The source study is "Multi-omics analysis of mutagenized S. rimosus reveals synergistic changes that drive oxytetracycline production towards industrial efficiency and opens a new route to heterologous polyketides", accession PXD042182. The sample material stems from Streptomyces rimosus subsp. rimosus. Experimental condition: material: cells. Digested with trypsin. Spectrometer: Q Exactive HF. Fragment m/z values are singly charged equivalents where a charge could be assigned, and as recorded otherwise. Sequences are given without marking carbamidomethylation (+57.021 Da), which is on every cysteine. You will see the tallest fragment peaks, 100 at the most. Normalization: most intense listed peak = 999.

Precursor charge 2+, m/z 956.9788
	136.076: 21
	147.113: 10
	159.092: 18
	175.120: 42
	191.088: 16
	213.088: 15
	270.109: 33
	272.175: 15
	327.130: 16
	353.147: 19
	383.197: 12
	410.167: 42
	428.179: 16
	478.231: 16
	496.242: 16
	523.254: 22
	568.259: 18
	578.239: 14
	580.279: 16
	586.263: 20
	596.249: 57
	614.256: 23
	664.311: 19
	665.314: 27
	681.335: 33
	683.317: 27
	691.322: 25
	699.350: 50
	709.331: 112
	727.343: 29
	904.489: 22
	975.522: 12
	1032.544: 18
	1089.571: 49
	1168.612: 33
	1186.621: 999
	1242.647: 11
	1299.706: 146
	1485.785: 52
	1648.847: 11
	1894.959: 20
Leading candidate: GPDGTWLPGGASSSGAGVLAR [0.99]
Precursor mass error: -0.4 ppm
Source protein: Xylulose kinase (xylB2, A0ABY3YTX2)
Protein positions: 288-308
Precursor neutral mass: 1911.943 Da
Residues whose order the peaks leave open: G1-D3, S12-A20
Annotation: {"175.12": "y1+", "904.49": "y10+", "975.52": "y11+", "1032.54": "y12+", "1089.57": "y13+", "1186.62": "y14+", "1299.71": "y15+", "1485.79": "y16+", "270.11": "b3+", "327.13": "b4+", "428.18": "b5+", "614.26": "b6+", "727.34": "b7+", "1168.61": "y14-H2O+", "410.17": "b5-H2O+", "596.25": "b6-H2O+", "709.33": "b7-H2O+", "586.26": "a6+", "699.35": "a7+", "213.09": "int(PD)", "159.09": "immonium W"}